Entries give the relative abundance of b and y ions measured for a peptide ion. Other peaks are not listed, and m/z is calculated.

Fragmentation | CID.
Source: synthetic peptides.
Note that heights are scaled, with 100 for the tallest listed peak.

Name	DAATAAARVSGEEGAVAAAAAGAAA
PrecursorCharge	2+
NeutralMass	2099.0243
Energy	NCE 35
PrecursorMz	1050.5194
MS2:
(359.156;1) b_4
(360.188;3) y_5
(430.193;1) b_5
(431.225;4) y_6
(501.230;1) b_6
(502.262;4) y_7
(572.267;2) b_7
(573.299;5) y_8
(615.291;1) b_13^2
(643.802;1) b_14^2
(644.336;11) y_9
(679.321;2) b_15^2
(728.369;6) b_8
(743.405;4) y_10
(764.374;5) b_17^2
(764.889;5) y_18^2
(799.892;13) b_18^2
(800.408;13) y_19^2
(814.442;2) y_11
(827.437;13) b_9
(835.411;22) b_19^2
(835.926;22) y_20^2
(870.929;39) b_20^2
(871.445;39) y_21^2
(871.463;39) y_12
(906.448;34) b_21^2
(914.469;16) b_10
(934.958;65) b_22^2
(957.487;3) y_23^2
(970.477;100) b_23^2
(971.490;8) b_11
(993.006;12) y_24^2
(1000.506;4) y_13
(1005.996;73) b_24^2
(1100.533;8) b_12
(1129.548;1) y_14
(1186.570;8) y_15
(1229.576;9) b_13
(1273.602;4) y_16
(1286.597;4) b_14
(1357.634;13) b_15
(1372.670;2) y_17
(1456.703;36) b_16
(1527.740;15) b_17
(1528.771;9) y_18
(1598.777;12) b_18
(1599.808;5) y_19
(1669.814;10) b_19
(1670.846;6) y_20
(1740.851;6) b_20
(1741.883;4) y_21
(1811.888;1) b_21
(1868.910;1) b_22
(1913.968;1) y_23
$$$$

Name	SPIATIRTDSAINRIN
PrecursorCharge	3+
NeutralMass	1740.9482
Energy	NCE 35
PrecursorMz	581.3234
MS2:
(185.092;5) b_2
(246.145;2) y_2
(258.648;1) y_4^2
(298.176;11) b_3
(315.190;3) y_5^2
(369.213;11) b_4
(370.227;7) b_7^2
(394.225;1) y_7^2
(402.246;4) y_3
(420.751;2) b_8^2
(451.738;2) y_8^2
(470.261;7) b_5
(478.264;15) b_9^2
(502.262;5) y_9^2
(516.289;27) y_4
(521.780;4) b_10^2
(557.299;14) b_11^2
(613.841;5) b_12^2
(629.373;13) y_5
(636.855;18) y_11^2
(670.862;4) b_13^2
(687.378;60) y_12^2
(700.410;5) y_6
(722.897;94) y_13^2
(739.446;3) b_7
(748.913;8) b_14^2
(779.439;87) y_14^2
(787.442;13) y_7
(805.455;100) b_15^2
(827.965;3) y_15^2
(840.494;1) b_8
(902.469;3) y_8
(955.521;2) b_9
(1003.517;2) y_9
(1042.553;1) b_10
(1113.590;4) b_11
(1226.674;1) b_12
$$$$

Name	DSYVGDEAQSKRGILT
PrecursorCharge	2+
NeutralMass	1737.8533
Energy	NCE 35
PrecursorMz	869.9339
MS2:
(346.234;1) y_3
(366.130;11) b_3
(403.255;1) y_4
(451.775;1) y_8^2
(465.198;7) b_4
(487.293;2) y_9^2
(522.219;4) b_5
(551.814;17) y_10^2
(559.356;16) y_5
(609.328;4) y_11^2
(637.246;4) b_6
(637.839;17) y_12^2
(668.810;8) b_12^2
(687.373;24) y_13^2
(687.451;24) y_6
(697.321;2) b_13^2
(753.863;13) b_14^2
(766.289;7) b_7
(768.904;17) y_14^2
(774.483;21) y_7
(810.405;29) b_15^2
(812.420;100) y_15^2
(837.326;11) b_8
(902.542;11) y_8
(965.385;3) b_9
(973.579;19) y_9
(1052.417;3) b_10
(1102.621;37) y_10
(1180.512;1) b_11
(1217.648;9) y_11
(1274.670;34) y_12
(1336.613;2) b_12
(1373.738;6) y_13
(1393.634;1) b_13
(1506.718;1) b_14
(1536.802;1) y_14
$$$$

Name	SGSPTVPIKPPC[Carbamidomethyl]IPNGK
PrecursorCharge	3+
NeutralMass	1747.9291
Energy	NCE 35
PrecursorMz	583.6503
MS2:
(204.134;1) y_2
(208.119;1) y_4^2
(232.093;1) b_3
(318.177;1) y_3
(329.146;1) b_4
(393.202;1) y_7^2
(415.230;1) y_4
(430.193;1) b_5
(434.250;1) b_9^2
(441.729;4) y_8^2
(482.777;1) b_10^2
(505.776;2) y_9^2
(528.314;1) y_5
(529.262;42) b_6
(562.318;1) y_10^2
(610.845;100) y_11^2
(611.318;100) b_12^2
(626.314;1) b_7
(660.379;6) y_12^2
(667.860;1) b_13^2
(688.345;1) y_6
(710.903;5) y_13^2
(716.387;1) b_14^2
(739.398;1) b_8
(785.397;1) y_7
(831.456;1) y_16^2
(867.493;1) b_9
(882.450;2) y_8
(1010.545;1) y_9
$$$$

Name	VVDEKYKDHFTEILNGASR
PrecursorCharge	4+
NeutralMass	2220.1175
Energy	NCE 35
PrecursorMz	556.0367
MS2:
(167.098;1) y_3^2
(175.119;1) y_1
(195.608;1) y_4^2
(199.144;6) b_2
(252.630;11) y_5^2
(262.151;11) y_2
(286.158;1) b_5^2
(288.160;1) b_7^3
(309.172;4) y_6^2
(314.171;1) b_3
(326.503;1) b_8^3
(333.188;7) y_3
(365.714;1) y_7^2
(372.189;1) b_9^3
(390.210;32) y_4
(415.551;1) y_11^3
(421.212;1) b_10^3
(430.235;1) y_8^2
(443.214;2) b_4
(453.893;1) y_12^3
(454.894;4) b_11^3
(480.759;1) y_9^2
(489.251;3) b_8^2
(496.592;1) y_13^3
(504.252;58) y_5
(535.603;29) b_13^3
(550.946;1) y_14^3
(557.780;1) b_9^2
(571.309;1) b_5
(593.644;1) y_15^3
(617.337;4) y_6
(631.314;4) b_10^2
(636.659;1) y_16^3
(653.999;1) b_17^3
(675.001;4) y_17^3
(680.336;1) y_12^2
(681.838;1) b_11^2
(730.421;1) y_7
(734.372;1) b_6
(744.384;1) y_13^2
(746.359;20) b_12^2
(802.901;100) b_13^2
(825.915;1) y_14^2
(859.443;46) b_14^2
(859.463;46) y_8
(862.467;1) b_7
(916.465;3) b_15^2
(944.976;1) b_16^2
(954.484;1) y_16^2
(960.511;1) y_9
(977.494;1) b_8
(980.494;1) b_17^2
(1024.010;1) b_18^2
$$$$

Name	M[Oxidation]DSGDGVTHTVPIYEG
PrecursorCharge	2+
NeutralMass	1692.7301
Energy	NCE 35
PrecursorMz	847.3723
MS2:
(263.070;1) b_2
(350.102;1) b_3
(368.145;11) y_3
(407.123;1) b_4
(458.232;1) y_8^2
(481.229;1) y_4
(509.201;1) b_10^2
(522.150;2) b_5
(558.290;1) y_10^2
(578.282;71) y_5
(579.172;14) b_6
(607.261;2) b_12^2
(644.314;1) y_12^2
(663.803;4) b_13^2
(677.350;3) y_6
(678.240;2) b_7
(716.341;3) y_14^2
(745.335;27) b_14^2
(773.855;1) y_15^2
(778.398;2) y_7
(779.288;3) b_8
(809.856;55) b_15^2
(915.457;2) y_8
(916.346;1) b_9
(1016.505;4) y_9
(1017.394;4) b_10
(1116.463;100) b_11
(1172.595;3) y_11
(1213.515;1) b_12
(1287.622;2) y_12
(1326.599;24) b_13
(1344.643;3) y_13
(1431.675;2) y_14
(1489.663;3) b_14
(1546.702;1) y_15
$$$$

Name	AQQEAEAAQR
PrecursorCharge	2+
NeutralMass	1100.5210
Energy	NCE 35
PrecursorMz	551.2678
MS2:
(175.119;7) y_1
(200.103;30) b_2
(303.178;21) y_2
(323.169;2) y_6^2
(328.162;18) b_3
(374.215;48) y_3
(445.252;45) y_4
(451.720;46) y_8^2
(457.204;25) b_4
(515.749;24) y_9^2
(528.241;24) b_5
(574.294;27) y_5
(645.331;44) y_6
(657.284;21) b_6
(728.321;19) b_7
(774.374;27) y_7
(799.358;21) b_8
(902.433;100) y_8
(927.417;14) b_9
$$$$

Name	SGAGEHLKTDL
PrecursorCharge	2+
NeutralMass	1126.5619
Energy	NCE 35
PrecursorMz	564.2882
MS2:
(216.098;2) b_3
(247.129;5) y_2
(270.114;1) b_6^2
(273.119;1) b_4
(295.181;1) y_5^2
(348.177;5) y_3
(363.711;3) y_6^2
(390.704;6) b_8^2
(402.162;4) b_5
(428.232;1) y_7^2
(441.227;14) b_9^2
(456.743;13) y_8^2
(476.271;21) y_4
(492.261;25) y_9^2
(498.741;100) b_10^2
(520.772;13) y_10^2
(539.221;12) b_6
(589.356;12) y_5
(652.305;24) b_7
(726.414;20) y_6
(780.400;29) b_8
(855.457;3) y_7
(881.448;6) b_9
(912.479;7) y_8
(983.516;1) y_9
(996.474;3) b_10
(1040.537;1) y_10
$$$$

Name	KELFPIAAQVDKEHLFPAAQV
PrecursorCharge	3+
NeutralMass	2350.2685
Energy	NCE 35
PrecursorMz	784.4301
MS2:
(246.145;1) y_2
(258.145;2) b_2
(308.179;1) b_5^2
(317.182;1) y_3
(364.721;1) b_6^2
(371.229;2) b_3
(388.219;1) y_4
(400.239;2) b_7^2
(435.758;2) b_8^2
(485.272;23) y_5
(499.787;1) b_9^2
(506.267;1) y_9^2
(518.297;8) b_4
(549.321;3) b_10^2
(570.314;4) y_10^2
(606.835;2) b_11^2
(615.350;3) b_5
(632.340;12) y_6
(677.362;3) y_12^2
(728.434;7) b_6
(735.404;8) b_13^2
(741.391;5) y_13^2
(745.424;68) y_7
(776.910;1) y_14^2
(799.471;5) b_7
(803.933;5) b_14^2
(812.428;1) y_15^2
(860.475;26) b_15^2
(870.508;5) b_8
(882.483;2) y_8
(917.497;9) y_17^2
(934.009;100) b_16^2
(982.536;5) b_17^2
(991.031;5) y_18^2
(998.567;7) b_9
(1011.526;3) y_9
(1018.054;18) b_18^2
(1047.573;14) y_19^2
(1053.573;55) b_19^2
(1097.635;3) b_10
(1112.094;35) y_20^2
(1117.602;11) b_20^2
(1139.621;3) y_10
(1212.662;4) b_11
(1254.648;2) y_11
(1340.757;1) b_12
(1353.716;1) y_12
(1469.800;1) b_13
(1481.775;1) y_13
(1552.812;1) y_14
(1606.859;1) b_14
(1623.849;1) y_15
(1719.943;1) b_15
(1736.933;1) y_16
$$$$

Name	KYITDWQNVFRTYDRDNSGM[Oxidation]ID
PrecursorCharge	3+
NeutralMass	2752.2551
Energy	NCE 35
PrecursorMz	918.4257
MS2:
(292.166;2) b_2
(311.166;1) b_5^2
(394.164;1) y_3
(404.205;1) b_6^2
(405.250;4) b_3
(451.186;1) y_4
(462.198;1) y_8^2
(468.235;1) b_7^2
(506.297;2) b_4
(525.256;1) b_8^2
(538.218;1) y_5
(601.243;2) y_10^2
(621.324;15) b_5
(648.325;1) b_10^2
(651.767;1) y_11^2
(652.261;4) y_6
(726.375;4) b_11^2
(729.818;3) y_12^2
(767.288;4) y_7
(776.899;3) b_12^2
(803.352;7) y_13^2
(807.404;3) b_6
(852.886;24) y_14^2
(858.431;5) b_13^2
(909.907;9) y_15^2
(923.389;8) y_8
(935.462;2) b_7
(973.937;5) y_16^2
(993.995;1) b_15^2
(1038.416;3) y_9
(1049.505;3) b_8
(1051.508;26) b_16^2
(1066.976;70) y_17^2
(1108.530;4) b_17^2
(1124.490;19) y_18^2
(1148.573;2) b_9
(1152.046;2) b_18^2
(1175.014;61) y_19^2
(1180.556;4) b_19^2
(1201.479;8) y_10
(1231.556;73) y_20^2
(1254.074;11) b_20^2
(1295.642;1) b_10
(1302.527;2) y_11
(1310.616;3) b_21^2
(1313.087;100) y_21^2
(1458.628;1) y_12
(1552.791;1) b_12
(1605.696;1) y_13
(1704.765;1) y_14
(1818.807;1) y_15
(1830.881;1) b_14
$$$$

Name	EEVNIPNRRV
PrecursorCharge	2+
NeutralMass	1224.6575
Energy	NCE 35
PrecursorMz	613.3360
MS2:
(259.092;5) b_2
(274.187;2) y_2
(321.196;1) y_5^2
(358.161;1) b_3
(377.738;8) y_6^2
(430.288;1) y_3
(434.759;31) y_7^2
(472.204;5) b_4
(484.293;100) y_8^2
(544.331;1) y_4
(548.815;57) y_9^2
(554.797;73) b_9^2
(585.288;6) b_5
(641.384;4) y_5
(682.341;1) b_6
(754.468;1) y_6
(868.511;1) y_7
(952.485;3) b_8
(967.580;1) y_8
(1096.622;1) y_9
$$$$